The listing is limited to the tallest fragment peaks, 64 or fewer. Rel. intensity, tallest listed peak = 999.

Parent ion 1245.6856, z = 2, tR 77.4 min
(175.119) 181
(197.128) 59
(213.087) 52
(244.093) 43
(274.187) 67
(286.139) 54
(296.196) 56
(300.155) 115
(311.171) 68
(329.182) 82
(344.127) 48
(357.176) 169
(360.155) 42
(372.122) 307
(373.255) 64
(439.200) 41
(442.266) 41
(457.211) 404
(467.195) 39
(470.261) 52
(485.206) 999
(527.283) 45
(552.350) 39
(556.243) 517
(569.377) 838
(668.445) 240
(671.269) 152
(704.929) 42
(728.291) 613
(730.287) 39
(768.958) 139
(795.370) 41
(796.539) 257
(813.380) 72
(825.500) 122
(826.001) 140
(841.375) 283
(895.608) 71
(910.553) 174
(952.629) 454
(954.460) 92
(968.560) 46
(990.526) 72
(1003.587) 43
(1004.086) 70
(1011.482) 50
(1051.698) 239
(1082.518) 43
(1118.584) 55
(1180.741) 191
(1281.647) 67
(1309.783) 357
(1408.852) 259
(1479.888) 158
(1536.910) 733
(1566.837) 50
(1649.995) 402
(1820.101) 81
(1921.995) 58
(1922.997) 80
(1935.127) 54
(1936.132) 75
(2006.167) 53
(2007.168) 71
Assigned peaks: 485.206 = b4+, 569.377 = y5+, 1536.910 = y15+, 728.291 = b7+, 556.243 = b5+, 952.629 = y9+, 457.211 = a4+, 1649.995 = y16+, 1309.783 = y12+, 372.122 = b3+, 841.375 = b8+, 1408.852 = y13+, 796.539 = y7+, 668.445 = y6+, 1051.698 = y10+, 1180.741 = y11+, 175.119 = y1+, 910.553 = y18++, 357.176 = internal-IADG, 1479.888 = y14+, 671.269 = b6+, 826.001 = y16++ iso1, 768.958 = y15++, 825.500 = y16++, 300.155 = internal-IAD, 954.460 = b9+, 1820.101 = y18+, 1922.997 = b19+ iso1, 1936.132 = y19+ iso1, 813.380 = a8+, 895.608 = y8+, 2007.168 = y20+ iso1, 1004.086 = y20++ iso1, 274.187 = y2+, 373.255 = y3+, 197.128 = internal-VP, 1921.995 = b19+, 296.196 = internal-VPV, 1935.127 = y19+, 286.139 = internal-DGI, 2006.167 = y20+, 1011.482 = b10+, 344.127 = a3+, 1003.587 = y20++, 1082.518 = b11+, 244.093 = internal-ADG, 704.929 = y13++, 552.350 = y5-NH3+, 467.195 = b4-H2O+
Proposed peptide: C[Pyro-carbamidomethyl]DLIADGIIGAVEEVGVKVPVVVR (moderate, 70%) / another sequence or form (very low, 30%)
Measured neutral mass: 2489.357 Da

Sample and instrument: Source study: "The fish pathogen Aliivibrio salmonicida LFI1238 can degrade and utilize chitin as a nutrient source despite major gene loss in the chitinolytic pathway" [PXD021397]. The sample was sourced from Aliivibrio salmonicida LFI1238. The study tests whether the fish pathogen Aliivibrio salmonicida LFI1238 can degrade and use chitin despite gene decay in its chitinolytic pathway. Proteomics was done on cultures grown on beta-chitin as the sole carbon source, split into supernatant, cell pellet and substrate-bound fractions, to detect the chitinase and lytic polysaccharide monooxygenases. Recorded for this sample: strain: LFI1238; medium: minimal medium with 1% beta-chitin as sole carbon source; time: mid-exponential phase. The peptides result from digestion with trypsin. The spectra come from Q Exactive, and fragmentation was by HCD.